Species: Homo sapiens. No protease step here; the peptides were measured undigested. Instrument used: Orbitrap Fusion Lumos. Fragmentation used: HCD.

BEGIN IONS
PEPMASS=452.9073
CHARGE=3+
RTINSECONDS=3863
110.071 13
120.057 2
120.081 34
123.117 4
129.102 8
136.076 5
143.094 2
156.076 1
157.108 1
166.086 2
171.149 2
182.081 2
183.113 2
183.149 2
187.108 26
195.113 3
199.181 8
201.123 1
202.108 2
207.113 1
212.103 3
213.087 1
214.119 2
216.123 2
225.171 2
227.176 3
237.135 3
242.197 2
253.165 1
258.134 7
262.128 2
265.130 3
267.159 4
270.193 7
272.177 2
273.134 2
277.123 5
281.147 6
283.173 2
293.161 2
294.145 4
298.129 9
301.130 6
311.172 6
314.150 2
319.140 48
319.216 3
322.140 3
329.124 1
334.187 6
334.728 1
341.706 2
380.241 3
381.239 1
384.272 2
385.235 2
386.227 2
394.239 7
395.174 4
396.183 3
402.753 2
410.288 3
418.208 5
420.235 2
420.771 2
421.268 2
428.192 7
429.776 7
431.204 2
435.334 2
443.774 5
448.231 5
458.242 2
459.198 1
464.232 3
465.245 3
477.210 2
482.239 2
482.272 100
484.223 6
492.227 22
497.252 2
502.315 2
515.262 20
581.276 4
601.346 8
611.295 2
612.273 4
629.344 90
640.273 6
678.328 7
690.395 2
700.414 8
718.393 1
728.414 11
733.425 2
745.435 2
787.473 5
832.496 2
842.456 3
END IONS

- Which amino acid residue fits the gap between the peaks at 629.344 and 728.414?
  Spacing 99.070 -> valine (V), residue mass 99.068.

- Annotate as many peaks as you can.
  182.081 [y1 +Y]; 319.140 [y2 +H]; 418.208 [y3 +V]; 515.262 [y4 +P]; 258.134 [y4^2]; 270.193 [b2 +RL]; 482.272 [b4 +PD]; 629.344 [b5 +F]; 728.414 [b6 +V]; 842.456 [b7 +N]; 301.130 [y2-18]; 497.252 [y4-18]; 612.273 [y5-17]; 253.165 [b2-17]; 465.245 [b4-17]; 242.197 [a2]; 601.346 [a5]; 700.414 [a6]; 212.103 [int. NP]; 213.087 [int. PD]; 214.119 [int. VN]; 237.135 [int. VH]; 311.172 [int. VNP]; 334.187 [int. PVH]; 448.231 [int. NPVH]; 458.242 [int. FVNP]; 110.071 [H immonium]; 120.081 [F immonium]; 136.076 [Y immonium]

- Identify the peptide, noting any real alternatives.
  * RLPDFVNPVHY (confidence 99%)
Apparently also in the isolation window: LLPPPPCPA, charge 2, m/z 452.75; its peaks: 187.108 [y2]; 227.176 [b2]; 484.223 [y5]; 581.276 [y6]; 678.328 [y7]; 718.393 [b7]